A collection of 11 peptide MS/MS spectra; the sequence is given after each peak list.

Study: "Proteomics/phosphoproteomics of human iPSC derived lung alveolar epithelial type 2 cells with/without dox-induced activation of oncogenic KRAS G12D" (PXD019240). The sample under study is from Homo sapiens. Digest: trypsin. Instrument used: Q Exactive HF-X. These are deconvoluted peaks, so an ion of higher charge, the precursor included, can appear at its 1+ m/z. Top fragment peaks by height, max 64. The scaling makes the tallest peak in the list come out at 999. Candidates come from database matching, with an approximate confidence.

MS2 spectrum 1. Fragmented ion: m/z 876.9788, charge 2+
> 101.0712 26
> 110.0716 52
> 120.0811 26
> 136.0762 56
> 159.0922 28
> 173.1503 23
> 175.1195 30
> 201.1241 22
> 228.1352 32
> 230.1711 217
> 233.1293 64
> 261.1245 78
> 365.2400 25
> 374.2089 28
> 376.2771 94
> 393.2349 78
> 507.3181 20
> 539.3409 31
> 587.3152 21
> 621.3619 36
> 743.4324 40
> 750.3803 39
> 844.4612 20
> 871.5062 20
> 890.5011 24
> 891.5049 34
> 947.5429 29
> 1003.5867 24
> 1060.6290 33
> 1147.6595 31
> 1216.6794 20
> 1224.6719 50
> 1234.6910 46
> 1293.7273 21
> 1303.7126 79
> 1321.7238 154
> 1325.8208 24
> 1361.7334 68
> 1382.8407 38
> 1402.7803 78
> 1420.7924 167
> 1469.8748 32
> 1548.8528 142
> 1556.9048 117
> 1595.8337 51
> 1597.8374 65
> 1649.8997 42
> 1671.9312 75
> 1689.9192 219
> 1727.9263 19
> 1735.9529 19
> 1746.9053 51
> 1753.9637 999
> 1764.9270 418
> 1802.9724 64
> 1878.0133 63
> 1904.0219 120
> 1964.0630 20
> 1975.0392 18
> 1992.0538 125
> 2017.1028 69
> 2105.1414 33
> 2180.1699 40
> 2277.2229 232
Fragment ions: {"y1 +K[TMT6plex]": 376.2771, "y2 +Y": 539.3409, "y4 +GF": 743.4324, "y5 +F": 890.5011, "y6 +I": 1003.5867, "b1 +[TMT6plex]-Y": 393.2349, "b3 +HG": 587.3152, "b4 +Y": 750.3803, "a1": 365.2400, "imm(H)": 110.0716, "imm(F)": 120.0811, "imm(Y)": 136.0762, "cleaved tag": 230.1711}
Peptide candidates:
1. [TMT6plex]-YHGYIFGFYK[TMT6plex] | 90%

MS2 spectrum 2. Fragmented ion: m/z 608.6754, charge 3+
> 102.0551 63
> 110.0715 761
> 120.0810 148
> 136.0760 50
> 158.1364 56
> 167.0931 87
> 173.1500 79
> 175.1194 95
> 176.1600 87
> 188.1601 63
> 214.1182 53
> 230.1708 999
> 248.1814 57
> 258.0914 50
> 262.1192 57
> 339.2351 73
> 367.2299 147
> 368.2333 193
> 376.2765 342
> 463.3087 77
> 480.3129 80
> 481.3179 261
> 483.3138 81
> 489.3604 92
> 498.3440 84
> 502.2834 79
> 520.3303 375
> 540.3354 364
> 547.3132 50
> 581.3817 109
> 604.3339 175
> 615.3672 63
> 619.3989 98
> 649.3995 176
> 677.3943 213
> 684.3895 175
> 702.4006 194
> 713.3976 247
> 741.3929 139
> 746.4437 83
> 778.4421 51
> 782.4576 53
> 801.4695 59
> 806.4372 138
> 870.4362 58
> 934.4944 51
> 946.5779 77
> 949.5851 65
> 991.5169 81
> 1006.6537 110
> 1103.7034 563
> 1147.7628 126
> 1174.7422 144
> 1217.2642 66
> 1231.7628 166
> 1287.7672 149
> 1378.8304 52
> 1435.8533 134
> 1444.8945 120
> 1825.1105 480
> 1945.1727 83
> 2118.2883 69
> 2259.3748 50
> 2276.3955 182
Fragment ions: {"y1 +K[TMT6plex]": 376.2765, "y2 +S": 463.3087, "y3 +G": 520.3303, "y4 +V": 619.3989, "b3 +[TMT6plex]-NGT": 502.2834, "b4 +L": 615.3672, "b5 +S": 702.4006, "b6 +V": 801.4695, "b5-H2O": 684.3895, "cleaved tag": 230.1708}
Peptide candidates:
1. [TMT6plex]-NGTLSVSDTTVGSK[TMT6plex] | 90%

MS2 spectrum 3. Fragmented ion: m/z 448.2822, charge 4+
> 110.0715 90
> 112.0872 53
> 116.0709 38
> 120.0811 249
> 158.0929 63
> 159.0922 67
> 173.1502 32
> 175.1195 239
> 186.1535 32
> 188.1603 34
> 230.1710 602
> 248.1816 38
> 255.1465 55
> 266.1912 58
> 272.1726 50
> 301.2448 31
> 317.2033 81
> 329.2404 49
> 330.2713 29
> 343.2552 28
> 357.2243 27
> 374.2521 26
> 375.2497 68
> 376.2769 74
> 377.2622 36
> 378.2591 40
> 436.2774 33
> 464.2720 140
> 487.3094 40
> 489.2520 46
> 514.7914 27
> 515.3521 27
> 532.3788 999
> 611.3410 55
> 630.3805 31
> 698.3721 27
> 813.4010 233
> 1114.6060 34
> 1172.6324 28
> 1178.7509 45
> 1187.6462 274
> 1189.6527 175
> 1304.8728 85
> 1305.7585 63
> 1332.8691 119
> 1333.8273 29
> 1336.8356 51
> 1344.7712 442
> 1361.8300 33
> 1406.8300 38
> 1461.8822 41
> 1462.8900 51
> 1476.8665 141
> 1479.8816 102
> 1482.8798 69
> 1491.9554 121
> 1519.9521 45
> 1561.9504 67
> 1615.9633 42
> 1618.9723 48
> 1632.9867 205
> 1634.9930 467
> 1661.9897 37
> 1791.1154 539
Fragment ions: {"y1 +R": 175.1195, "y2 +P": 272.1726, "y8": 1461.8822, "b1 +[TMT6plex]-V": 329.2404, "b3 +TG": 487.3094, "b6 +MK[TMT6plex]K[TMT6plex]": 1332.8691, "y1-NH3": 158.0929, "y2-NH3": 255.1465, "a1": 301.2448, "a6": 1304.8728, "imm(R-NH3)": 112.0872, "imm(W)": 159.0922, "cleaved tag": 230.1710, "y8 13C": 1462.8900}
Peptide candidates:
1. [TMT6plex]-VTGMK[TMT6plex]K[TMT6plex]WPR | 90%

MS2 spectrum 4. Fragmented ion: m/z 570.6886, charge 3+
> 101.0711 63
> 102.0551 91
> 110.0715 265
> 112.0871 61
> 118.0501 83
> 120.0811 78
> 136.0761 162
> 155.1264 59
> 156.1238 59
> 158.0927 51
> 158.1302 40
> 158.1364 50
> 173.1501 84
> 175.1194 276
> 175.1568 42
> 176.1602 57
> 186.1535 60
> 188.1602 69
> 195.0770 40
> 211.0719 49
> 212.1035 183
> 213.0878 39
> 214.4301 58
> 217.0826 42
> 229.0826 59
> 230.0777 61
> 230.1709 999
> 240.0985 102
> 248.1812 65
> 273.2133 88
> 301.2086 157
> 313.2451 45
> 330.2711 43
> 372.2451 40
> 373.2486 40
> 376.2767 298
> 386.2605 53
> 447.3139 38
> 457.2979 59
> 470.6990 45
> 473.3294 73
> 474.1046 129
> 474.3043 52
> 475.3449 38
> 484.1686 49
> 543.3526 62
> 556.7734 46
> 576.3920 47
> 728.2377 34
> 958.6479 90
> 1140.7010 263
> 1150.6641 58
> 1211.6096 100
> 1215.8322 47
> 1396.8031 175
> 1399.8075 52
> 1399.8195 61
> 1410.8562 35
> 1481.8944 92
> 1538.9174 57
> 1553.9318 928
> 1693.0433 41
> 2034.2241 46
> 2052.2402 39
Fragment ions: {"y1 +K[TMT6plex]": 376.2767, "y2 +V": 475.3449, "y3 +T": 576.3920, "b1 +[TMT6plex]-A": 301.2086, "a1": 273.2133, "imm(Q)": 101.0711, "imm(F)": 120.0811, "cleaved tag": 230.1709}
Peptide candidates:
1. [TMT6plex]-AFSNK[TMT6plex]QTVK[TMT6plex] | 90%

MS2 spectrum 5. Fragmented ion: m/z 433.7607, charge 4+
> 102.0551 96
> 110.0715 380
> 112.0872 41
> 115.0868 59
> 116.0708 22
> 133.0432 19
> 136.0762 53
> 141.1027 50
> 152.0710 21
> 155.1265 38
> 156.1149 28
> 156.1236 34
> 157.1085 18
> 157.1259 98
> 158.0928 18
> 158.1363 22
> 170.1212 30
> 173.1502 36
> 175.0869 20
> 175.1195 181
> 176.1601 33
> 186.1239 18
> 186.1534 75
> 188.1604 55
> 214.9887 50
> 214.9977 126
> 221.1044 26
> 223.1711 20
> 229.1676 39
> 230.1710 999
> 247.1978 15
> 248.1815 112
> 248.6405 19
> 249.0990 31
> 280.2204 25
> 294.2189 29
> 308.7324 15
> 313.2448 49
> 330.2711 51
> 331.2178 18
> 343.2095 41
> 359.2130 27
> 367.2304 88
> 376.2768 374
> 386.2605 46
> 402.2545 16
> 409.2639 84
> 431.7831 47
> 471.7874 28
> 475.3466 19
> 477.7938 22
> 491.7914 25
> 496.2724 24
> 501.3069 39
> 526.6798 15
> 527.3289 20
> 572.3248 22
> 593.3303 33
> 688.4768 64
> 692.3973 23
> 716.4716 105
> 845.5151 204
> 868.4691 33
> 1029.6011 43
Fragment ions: {"y1 +K[TMT6plex]": 376.2768, "y2 +V": 475.3466, "b1^2 +[TMT6plex]-K[TMT6plex]": 294.2189, "b2 +E": 716.4716, "b3 +E": 845.5151, "b4^2 +P": 471.7874, "b5 +S": 1029.6011, "b6^2 +N": 572.3248, "a2": 688.4768, "imm(E)": 102.0551, "cleaved tag": 230.1710}
Peptide candidates:
1. [TMT6plex]-K[TMT6plex]EEPSNNVK[TMT6plex] | 99%

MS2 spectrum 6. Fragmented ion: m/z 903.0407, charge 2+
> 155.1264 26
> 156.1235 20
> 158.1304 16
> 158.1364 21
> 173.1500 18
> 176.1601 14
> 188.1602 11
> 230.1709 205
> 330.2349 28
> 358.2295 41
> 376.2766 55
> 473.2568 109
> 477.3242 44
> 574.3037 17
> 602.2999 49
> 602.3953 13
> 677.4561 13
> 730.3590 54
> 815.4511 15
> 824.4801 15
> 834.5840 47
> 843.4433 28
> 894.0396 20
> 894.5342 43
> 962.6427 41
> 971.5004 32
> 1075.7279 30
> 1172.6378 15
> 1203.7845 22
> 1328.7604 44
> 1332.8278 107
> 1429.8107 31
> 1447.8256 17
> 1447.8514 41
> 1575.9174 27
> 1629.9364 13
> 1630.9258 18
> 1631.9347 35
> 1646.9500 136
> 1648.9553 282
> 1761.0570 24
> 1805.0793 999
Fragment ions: {"y1 +K[TMT6plex]": 376.2766, "y2 +T": 477.3242, "y3 +K[TMT6plex]": 834.5840, "y4 +Q": 962.6427, "y5 +L": 1075.7279, "y6 +Q": 1203.7845, "y6^2": 602.3953, "y7 +E": 1332.8278, "y8 +D": 1447.8514, "b1 +[TMT6plex]-Q": 358.2295, "b2 +D": 473.2568, "b3 +E": 602.2999, "b4 +Q": 730.3590, "b5 +L": 843.4433, "b6 +Q": 971.5004, "b7 +K[TMT6plex]": 1328.7604, "b8 +T": 1429.8107, "a1": 330.2349, "a3": 574.3037, "a5": 815.4511, "precursor-H2O^2": 894.0396, "precursor-NH3^2": 894.5342, "precursor": 1805.0793, "cleaved tag": 230.1709}
Peptide candidates:
1. [TMT6plex]-QDEQLQK[TMT6plex]TK[TMT6plex] | 99%

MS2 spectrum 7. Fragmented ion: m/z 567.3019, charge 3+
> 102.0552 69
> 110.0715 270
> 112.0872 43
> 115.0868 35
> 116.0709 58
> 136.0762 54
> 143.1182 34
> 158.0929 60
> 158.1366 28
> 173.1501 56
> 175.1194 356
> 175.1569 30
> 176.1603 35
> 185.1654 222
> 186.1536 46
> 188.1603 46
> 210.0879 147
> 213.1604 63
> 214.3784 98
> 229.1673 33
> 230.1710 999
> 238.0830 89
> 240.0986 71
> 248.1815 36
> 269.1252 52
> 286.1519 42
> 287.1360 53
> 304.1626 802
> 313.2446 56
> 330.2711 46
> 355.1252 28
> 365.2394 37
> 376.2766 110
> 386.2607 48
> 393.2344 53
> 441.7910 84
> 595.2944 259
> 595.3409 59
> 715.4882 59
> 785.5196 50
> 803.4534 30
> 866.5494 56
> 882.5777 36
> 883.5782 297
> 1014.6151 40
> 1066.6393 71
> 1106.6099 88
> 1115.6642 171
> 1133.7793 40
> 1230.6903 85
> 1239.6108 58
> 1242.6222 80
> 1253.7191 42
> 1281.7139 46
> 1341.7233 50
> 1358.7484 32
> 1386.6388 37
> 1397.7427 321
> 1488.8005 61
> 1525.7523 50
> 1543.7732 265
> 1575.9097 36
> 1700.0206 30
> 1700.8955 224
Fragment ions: {"y1 +R": 175.1194, "y2 +E": 304.1626, "b1 +[TMT6plex]-Y": 393.2344, "b3 +SD": 595.2944, "b7": 1281.7139, "y1-NH3": 158.0929, "y2-H2O": 286.1519, "y2-NH3": 287.1360, "a1": 365.2394, "a7": 1253.7191, "imm(E)": 102.0552, "imm(R-NH3)": 112.0872, "imm(Y)": 136.0762, "cleaved tag": 230.1710}
Peptide candidates:
1. [TMT6plex]-YSDIK[TMT6plex]SEDER | 99%

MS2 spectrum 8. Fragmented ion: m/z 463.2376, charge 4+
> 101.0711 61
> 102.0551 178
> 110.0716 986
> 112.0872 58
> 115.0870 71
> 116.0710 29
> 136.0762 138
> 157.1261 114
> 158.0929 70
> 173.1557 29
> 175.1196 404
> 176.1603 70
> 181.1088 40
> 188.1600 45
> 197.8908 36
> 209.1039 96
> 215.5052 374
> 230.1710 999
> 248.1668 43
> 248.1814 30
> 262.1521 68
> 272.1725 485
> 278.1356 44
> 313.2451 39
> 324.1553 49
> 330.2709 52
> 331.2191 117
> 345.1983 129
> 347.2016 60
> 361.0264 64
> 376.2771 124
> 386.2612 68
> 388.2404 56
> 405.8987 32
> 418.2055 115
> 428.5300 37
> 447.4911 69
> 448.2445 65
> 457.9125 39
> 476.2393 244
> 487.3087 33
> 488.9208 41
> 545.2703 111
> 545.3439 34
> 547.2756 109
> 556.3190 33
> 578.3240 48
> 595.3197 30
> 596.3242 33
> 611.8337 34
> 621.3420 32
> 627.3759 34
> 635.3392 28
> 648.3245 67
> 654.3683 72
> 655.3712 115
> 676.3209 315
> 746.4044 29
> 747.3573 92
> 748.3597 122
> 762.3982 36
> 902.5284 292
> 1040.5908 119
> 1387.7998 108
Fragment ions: {"y1 +R": 175.1196, "y2 +S": 262.1521, "b1 +[TMT6plex]-D": 345.1983, "b2 +M": 476.2393, "b3 +A": 547.2756, "b4 +E": 676.3209, "b5 +A": 747.3573, "b7^2 +HK[TMT6plex]": 621.3420, "y1-NH3": 158.0929, "y5-CH4SO": 545.2703, "y6-CH4SO": 902.5284, "a2": 448.2445, "a4": 648.3245, "imm(E)": 102.0551, "imm(H)": 110.0716, "imm(R-NH3)": 112.0872, "cleaved tag": 230.1710}
Peptide candidates:
1. [TMT6plex]-DMAEAHK[TMT6plex]EAM[Oxidation]SR | 99%

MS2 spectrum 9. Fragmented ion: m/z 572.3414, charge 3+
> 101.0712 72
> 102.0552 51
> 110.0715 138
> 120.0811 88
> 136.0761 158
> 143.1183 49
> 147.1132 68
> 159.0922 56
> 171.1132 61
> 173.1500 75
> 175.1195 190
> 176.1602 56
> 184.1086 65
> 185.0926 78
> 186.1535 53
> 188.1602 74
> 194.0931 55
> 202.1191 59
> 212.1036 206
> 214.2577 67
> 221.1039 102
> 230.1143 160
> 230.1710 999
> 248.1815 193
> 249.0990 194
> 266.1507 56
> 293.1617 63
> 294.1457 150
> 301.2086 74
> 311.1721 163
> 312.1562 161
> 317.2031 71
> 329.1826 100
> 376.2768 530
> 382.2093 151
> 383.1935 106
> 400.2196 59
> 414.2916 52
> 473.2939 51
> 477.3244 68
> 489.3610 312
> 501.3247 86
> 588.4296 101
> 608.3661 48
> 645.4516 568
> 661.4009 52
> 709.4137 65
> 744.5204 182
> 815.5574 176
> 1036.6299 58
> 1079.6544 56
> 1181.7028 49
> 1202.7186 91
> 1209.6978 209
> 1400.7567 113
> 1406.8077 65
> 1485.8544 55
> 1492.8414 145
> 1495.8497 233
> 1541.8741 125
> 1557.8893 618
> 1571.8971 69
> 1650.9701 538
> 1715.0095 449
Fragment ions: {"y1 +K[TMT6plex]": 376.2768, "b1 +[TMT6plex]-S": 317.2031, "precursor": 1715.0095, "imm(Q)": 101.0712, "imm(E)": 102.0552, "imm(F)": 120.0811, "cleaved tag": 230.1710}
Peptide candidates:
1. [TMT6plex]-SFFK[TMT6plex]QNEK[TMT6plex] | 90%

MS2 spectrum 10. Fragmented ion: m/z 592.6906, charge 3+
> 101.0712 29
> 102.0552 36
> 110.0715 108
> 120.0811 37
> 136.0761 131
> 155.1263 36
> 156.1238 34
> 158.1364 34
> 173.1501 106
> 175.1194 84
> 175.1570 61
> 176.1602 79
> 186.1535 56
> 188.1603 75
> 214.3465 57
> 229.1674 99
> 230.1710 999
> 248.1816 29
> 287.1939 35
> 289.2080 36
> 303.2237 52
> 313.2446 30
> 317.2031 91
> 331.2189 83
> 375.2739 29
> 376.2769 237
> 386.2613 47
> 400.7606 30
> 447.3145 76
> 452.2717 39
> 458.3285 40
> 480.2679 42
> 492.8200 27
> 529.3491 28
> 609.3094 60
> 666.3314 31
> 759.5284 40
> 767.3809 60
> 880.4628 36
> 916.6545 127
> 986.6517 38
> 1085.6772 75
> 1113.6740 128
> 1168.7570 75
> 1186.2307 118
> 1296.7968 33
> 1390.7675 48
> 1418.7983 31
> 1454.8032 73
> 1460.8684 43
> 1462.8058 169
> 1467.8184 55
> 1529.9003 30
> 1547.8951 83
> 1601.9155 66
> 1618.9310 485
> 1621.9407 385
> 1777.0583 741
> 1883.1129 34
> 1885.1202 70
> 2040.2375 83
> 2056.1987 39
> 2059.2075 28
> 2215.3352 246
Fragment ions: {"y1 +K[TMT6plex]": 376.2769, "y7": 1296.7968, "b1 +[TMT6plex]-S": 317.2031, "b2 +Y": 480.2679, "b3 +E": 609.3094, "b4 +G": 666.3314, "b5 +T": 767.3809, "b6 +L": 880.4628, "a1": 289.2080, "a2": 452.2717, "imm(E)": 102.0552, "imm(Y)": 136.0761, "cleaved tag": 230.1710}
Peptide candidates:
1. [TMT6plex]-SYEGTLYK[TMT6plex]K[TMT6plex] | 90%

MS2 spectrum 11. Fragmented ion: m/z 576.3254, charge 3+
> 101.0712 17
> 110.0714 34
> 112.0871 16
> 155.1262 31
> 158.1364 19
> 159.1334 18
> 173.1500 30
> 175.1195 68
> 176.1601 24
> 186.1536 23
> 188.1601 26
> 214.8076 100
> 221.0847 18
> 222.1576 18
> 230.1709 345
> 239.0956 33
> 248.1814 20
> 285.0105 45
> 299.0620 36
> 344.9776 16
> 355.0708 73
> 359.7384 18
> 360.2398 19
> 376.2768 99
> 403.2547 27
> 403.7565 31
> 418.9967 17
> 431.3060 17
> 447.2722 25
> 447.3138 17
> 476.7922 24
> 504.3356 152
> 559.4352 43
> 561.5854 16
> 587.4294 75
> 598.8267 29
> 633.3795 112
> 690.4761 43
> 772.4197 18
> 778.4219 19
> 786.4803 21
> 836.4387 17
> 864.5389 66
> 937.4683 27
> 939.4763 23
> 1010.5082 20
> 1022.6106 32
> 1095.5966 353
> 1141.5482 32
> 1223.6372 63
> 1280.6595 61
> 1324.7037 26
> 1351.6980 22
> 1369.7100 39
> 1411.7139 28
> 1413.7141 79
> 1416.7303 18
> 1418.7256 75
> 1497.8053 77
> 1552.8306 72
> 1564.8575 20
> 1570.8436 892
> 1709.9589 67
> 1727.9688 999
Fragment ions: {"y1 +K[TMT6plex]": 376.2768, "y2 +A": 447.3138, "y3 +G": 504.3356, "y4 +E": 633.3795, "b1 +[TMT6plex]-K[TMT6plex]": 587.4294, "b2^2 +M": 359.7384, "b3^2 +S": 403.2547, "b7": 1223.6372, "b8 +G": 1280.6595, "b9 +A": 1351.6980, "a1": 559.4352, "a2": 690.4761, "cleaved tag": 230.1709}
Peptide candidates:
1. [TMT6plex]-K[TMT6plex]MSSSDEGAK[TMT6plex] | 90%